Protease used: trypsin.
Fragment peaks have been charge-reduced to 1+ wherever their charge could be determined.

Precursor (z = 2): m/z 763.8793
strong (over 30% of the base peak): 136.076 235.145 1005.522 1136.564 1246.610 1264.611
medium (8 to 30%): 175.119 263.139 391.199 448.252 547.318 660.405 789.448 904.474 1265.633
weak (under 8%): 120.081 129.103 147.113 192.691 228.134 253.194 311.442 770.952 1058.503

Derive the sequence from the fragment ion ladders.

The neutral mass of the precursor (m/z 763.8793, 2+) is 1525.744 Da.

y ladder, read from the C-terminal end, beginning with water plus a proton (19.018):
y1 175.119: +156.101 = R
y? 448.252: +273.133 = a gap that may be C(+57.02) + L/I (this step gives no order)
y? 547.318: +99.066 = V
y? 660.405: +113.087 = L/I
y? 789.448: +129.043 = E
y? 904.474: +115.026 = D
y? 1005.522: +101.048 = T
y? 1136.564: +131.042 = M
y? 1264.611: +128.047 = Q
Remaining mass between the last y ion and MH+: 262.14 = a gap that may be V + Y (this step gives no order)

With a proton (1.007) as the starting point, the b ladder from the N-terminus reads:
b2 263.139: +262.132 = a gap that may be V + Y (this step gives no order)
b3 391.199: +128.060 = Q

From these steps alone: [gap 262.132]QMTDELV[gap 273.133]R. L is written for L/I.

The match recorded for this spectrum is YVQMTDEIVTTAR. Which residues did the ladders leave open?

- YV: calculated 262.132, observed 262.132
- TTA: calculated 273.132, observed 273.133
Its calculated mass is 1525.745 Da, and the precursor gives 1525.744.

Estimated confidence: almost certain, 99%
Labelled peaks: 136.08 (Y immonium), 175.12 (y1), 228.13 (internal VQ), 235.15 (a2), 263.14 (b2), 391.20 (b3), 448.25 (y4), 547.32 (y5), 660.41 (y6), 789.45 (y7), 904.47 (y8), 1005.52 (y9), 1136.56 (y10), 1246.61 (y11-H2O), 1264.61 (y11)